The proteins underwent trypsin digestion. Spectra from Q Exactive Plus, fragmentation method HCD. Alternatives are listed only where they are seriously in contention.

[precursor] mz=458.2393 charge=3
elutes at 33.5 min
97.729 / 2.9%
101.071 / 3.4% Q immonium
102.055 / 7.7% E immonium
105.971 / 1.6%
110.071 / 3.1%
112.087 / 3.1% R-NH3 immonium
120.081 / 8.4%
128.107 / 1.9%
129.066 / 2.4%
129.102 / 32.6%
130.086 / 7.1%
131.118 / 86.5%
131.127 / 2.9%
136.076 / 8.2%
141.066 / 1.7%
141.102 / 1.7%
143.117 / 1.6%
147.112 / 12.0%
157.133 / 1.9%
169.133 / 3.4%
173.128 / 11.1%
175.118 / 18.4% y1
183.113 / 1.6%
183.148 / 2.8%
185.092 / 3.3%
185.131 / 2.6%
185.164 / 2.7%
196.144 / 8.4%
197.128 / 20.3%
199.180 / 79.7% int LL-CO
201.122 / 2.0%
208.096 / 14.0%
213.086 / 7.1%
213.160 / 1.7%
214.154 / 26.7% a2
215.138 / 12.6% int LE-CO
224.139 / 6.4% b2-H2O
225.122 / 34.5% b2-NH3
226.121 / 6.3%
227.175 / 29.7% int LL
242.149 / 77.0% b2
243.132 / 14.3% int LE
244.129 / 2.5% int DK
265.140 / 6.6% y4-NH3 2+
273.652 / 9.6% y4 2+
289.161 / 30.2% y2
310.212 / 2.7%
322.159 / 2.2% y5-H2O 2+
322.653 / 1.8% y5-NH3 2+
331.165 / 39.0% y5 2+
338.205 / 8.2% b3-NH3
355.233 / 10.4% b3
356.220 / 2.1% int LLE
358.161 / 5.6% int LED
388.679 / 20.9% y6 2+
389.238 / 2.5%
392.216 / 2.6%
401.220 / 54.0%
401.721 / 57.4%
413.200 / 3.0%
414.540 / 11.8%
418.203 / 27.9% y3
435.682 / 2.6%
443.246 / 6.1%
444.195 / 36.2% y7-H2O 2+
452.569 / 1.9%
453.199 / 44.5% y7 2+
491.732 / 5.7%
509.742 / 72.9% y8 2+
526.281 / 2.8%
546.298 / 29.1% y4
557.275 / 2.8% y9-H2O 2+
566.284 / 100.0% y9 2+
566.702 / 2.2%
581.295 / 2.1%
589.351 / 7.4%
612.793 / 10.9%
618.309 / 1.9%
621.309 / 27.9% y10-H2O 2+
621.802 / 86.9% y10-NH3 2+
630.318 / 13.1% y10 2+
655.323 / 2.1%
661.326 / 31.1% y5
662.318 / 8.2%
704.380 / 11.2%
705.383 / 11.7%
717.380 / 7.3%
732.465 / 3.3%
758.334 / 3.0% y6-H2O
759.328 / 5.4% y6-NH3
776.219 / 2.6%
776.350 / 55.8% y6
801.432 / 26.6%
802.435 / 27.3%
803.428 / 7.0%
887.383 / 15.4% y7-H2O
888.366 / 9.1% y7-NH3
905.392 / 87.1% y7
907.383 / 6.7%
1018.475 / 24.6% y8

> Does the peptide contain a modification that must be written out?
None to report.

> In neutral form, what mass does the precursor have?
(m/z − 1.00728) × 3 = 1371.696 Da.

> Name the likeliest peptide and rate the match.
LQLLEDDKENR (prob. 99%)